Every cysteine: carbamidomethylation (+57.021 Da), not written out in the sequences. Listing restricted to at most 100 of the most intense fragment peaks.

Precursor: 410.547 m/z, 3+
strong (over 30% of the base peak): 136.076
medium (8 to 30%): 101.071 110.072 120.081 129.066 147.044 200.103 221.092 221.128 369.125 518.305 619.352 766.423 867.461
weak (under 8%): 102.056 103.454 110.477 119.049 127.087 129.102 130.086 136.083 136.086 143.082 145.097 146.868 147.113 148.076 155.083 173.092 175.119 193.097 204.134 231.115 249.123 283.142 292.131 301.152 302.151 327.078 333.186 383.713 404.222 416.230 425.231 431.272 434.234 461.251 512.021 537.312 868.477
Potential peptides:
1. YGAATFTRSQK: 99%
Mods: none | Cleavages seen: 7 of 10 | Source protein: Pregnancy zone protein (Pzp, Q61838) | Organism: Mus musculus | Precursor neutral mass: 1228.619 Da
Peak annotations: 101.071 = imm. Q, 120.081 = imm. F, 129.066 = internal-GA, 129.102 = y1-H2O+, 130.086 = y1-NH3+, 136.076 = imm. Y, 143.082 = internal-AA, 147.113 = y1+, 173.092 = y3-NH3++, 193.097 = a2+, 200.103 = internal-GAA, 221.092 = b2+, 221.128 = internal-TF-CO, 231.115 = internal-TF-H2O, 249.123 = internal-TF, 292.131 = b3+, 301.152 = internal-GAAT, 383.713 = y6++, 425.231 = y7-H2O++, 434.234 = y7++, 461.251 = y8-NH3++, 518.305 = y4+, 619.352 = y5+, 766.423 = y6+, 867.461 = y7+

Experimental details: Species in the dataset: Homo sapiens and Mus musculus. The sample: strain: AsPC-1 (pancreatic cancer cell line); material: exosomes from cell culture supernatant; extract: sequential ultracentrifugation, tryptic digest. The digest was prepared with trypsin. Fragmentation was carried out by HCD.